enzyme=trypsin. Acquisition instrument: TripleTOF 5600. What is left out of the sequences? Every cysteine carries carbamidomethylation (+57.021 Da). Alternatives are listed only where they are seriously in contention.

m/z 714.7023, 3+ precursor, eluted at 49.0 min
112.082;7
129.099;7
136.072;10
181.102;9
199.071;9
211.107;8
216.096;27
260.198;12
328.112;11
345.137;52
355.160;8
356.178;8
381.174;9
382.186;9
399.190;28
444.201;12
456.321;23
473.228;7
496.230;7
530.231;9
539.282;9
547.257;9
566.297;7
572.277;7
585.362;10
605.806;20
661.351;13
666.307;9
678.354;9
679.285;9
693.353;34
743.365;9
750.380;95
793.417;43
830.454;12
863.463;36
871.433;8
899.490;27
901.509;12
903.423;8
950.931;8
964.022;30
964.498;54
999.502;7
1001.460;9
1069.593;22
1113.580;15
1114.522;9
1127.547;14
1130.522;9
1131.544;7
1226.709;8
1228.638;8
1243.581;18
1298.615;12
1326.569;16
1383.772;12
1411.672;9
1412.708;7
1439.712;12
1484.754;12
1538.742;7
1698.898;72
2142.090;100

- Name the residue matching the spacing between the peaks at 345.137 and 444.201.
  The two peaks differ by 99.064; this matches valine (V), residue mass 99.068.

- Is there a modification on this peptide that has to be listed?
  Negative.

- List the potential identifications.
  TNEVLTEEIQERDEPVLK
Assignment confidence: 0.99

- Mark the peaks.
  2142.090: precursor
1698.898: y14
345.137: b3
793.417: y13^2
964.022: y16^2
216.096: b2
899.490: y15^2
456.321: y4
1113.580: y9
260.198: y2
444.201: b4
1484.754: y12
328.112: b3-NH3
585.362: y5
199.071: b2-NH3
539.282: b5-H2O
678.354: y11^2
473.228: int LTEE

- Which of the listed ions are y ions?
  y2, y4, y5, y9, y11, y12, y13, y14, y15 and y16.

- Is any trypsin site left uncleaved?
  Number missed: 1, directly after R12.

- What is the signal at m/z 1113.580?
  What appears at m/z 1113.580 is y9, namely the last 9 residues (QERDEPVLK), charge 1+.

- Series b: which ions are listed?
  b2, b3 and b4.